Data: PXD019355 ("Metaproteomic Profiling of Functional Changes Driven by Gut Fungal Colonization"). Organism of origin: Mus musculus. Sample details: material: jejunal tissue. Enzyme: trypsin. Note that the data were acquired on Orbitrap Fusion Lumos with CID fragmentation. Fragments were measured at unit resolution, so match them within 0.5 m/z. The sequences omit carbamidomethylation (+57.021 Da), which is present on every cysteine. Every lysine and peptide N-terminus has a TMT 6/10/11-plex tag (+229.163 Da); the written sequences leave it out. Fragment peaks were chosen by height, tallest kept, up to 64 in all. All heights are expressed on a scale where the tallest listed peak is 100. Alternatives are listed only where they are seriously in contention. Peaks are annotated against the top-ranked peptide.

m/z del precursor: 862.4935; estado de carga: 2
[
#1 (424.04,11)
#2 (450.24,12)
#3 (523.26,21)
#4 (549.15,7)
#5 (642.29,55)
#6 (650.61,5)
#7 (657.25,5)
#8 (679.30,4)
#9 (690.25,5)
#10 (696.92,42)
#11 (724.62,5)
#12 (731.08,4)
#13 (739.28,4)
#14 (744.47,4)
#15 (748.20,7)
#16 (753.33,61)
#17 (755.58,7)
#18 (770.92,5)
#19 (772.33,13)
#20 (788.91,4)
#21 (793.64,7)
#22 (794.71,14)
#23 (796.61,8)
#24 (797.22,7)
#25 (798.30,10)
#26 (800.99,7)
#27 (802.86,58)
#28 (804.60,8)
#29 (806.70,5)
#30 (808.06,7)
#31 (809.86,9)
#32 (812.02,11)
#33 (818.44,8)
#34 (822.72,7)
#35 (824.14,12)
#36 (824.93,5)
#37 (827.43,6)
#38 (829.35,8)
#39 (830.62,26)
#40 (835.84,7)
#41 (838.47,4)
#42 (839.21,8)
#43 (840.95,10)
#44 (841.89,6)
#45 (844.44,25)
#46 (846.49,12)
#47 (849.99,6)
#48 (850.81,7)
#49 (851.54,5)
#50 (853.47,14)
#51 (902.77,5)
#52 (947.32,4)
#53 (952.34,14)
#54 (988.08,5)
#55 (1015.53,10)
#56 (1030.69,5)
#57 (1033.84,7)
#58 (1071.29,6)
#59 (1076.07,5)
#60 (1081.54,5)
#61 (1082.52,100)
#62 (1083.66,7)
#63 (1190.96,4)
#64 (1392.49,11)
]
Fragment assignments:
- 642.29: y6
- 952.34: y9
- 657.25: b5
- 772.33: b6
- 1082.52: b9
- 838.47: y8-NH3
- 853.47: precursor-H2O(2+)
- 1083.66: b9 13C
Proposed peptide: VAVSADPNVPNVIVT
Match probability: 0.65